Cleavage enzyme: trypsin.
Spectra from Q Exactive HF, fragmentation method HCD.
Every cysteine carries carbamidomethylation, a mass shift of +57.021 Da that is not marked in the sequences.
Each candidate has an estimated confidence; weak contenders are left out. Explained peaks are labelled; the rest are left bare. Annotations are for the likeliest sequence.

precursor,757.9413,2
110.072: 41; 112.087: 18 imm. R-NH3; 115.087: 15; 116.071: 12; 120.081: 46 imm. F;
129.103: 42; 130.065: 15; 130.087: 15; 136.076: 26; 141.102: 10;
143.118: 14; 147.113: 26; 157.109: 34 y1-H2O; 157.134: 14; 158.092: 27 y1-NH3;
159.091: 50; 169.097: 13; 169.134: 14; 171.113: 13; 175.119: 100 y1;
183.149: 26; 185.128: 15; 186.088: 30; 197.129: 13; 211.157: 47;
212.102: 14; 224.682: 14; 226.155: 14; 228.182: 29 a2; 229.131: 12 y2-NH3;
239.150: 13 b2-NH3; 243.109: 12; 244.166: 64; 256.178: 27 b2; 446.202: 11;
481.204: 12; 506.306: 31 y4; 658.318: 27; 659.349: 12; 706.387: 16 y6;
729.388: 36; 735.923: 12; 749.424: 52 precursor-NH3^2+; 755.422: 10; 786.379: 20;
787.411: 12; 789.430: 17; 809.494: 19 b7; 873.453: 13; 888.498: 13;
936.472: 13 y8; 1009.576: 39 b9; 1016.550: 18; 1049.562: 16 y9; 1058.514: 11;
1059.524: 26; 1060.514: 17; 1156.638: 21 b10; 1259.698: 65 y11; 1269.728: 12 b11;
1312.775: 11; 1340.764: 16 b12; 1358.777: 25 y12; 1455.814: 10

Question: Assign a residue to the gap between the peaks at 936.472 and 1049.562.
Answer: The residue mass of leucine or isoleucine (L/I) is 113.084, which matches the gap of 113.090.

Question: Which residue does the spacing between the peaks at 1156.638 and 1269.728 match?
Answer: The peaks are 113.090 apart, matching leucine or isoleucine (L/I) with residue mass 113.084.

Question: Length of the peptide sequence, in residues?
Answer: 13 residues long.

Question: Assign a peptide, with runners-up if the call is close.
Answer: RVPIITEAEFLAR (confidence 0.99)